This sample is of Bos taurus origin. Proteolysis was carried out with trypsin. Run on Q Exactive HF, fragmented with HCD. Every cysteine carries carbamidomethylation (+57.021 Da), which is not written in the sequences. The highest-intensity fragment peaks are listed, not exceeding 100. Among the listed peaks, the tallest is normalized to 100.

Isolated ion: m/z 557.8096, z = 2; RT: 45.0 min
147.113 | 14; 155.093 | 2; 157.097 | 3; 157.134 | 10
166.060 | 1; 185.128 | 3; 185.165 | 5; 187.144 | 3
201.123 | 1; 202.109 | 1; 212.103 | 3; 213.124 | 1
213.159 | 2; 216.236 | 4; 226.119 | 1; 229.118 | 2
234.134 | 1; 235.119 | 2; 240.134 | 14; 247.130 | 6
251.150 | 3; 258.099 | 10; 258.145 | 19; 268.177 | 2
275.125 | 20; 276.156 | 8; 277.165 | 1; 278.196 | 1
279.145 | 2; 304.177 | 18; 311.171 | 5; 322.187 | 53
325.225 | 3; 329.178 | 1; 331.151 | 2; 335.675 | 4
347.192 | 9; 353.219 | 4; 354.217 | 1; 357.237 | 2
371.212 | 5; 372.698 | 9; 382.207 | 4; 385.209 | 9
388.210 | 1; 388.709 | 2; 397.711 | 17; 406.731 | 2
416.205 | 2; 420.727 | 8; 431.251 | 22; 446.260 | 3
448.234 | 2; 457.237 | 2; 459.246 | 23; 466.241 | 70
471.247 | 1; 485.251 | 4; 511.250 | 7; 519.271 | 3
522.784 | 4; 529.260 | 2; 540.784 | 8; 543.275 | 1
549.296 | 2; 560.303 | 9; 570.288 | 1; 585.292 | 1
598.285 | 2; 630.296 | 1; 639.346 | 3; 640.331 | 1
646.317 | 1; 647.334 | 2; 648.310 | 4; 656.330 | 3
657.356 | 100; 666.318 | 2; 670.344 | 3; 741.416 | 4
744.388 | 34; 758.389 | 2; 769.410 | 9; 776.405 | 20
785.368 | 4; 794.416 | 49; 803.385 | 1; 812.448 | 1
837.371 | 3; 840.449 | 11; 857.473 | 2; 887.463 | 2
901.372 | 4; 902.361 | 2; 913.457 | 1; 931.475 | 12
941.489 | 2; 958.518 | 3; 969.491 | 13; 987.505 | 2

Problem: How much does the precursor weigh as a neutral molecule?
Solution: Result 1113.605 Da; calc: (m/z − 1.00728) × 2.

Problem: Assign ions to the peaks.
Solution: 147.113 y1; 157.097 b2; 226.119 internal-PGA; 240.134 b3-H2O; 258.145 b3; 353.219 b4-H2O; 372.698 y8++; 420.727 y9-NH3++; 471.247 y10-NH3++; 519.271 y5; 549.296 prec-NH3++; 647.334 y7; 744.388 y8; 840.449 y9-NH3; 857.473 y9; 941.489 y10-NH3; 958.518 y10

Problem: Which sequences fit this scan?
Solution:
  GVTLPGASEGVK (0.99)

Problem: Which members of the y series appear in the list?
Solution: y1, y5, y7, y8, y9 and y10.

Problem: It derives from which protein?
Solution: Transporter (SLC6A11, E1BPI1), residues 270 to 281.

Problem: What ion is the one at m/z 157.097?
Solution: Ion b2 is the peak at m/z 157.097: the first 2 residues (GV), charge 1+.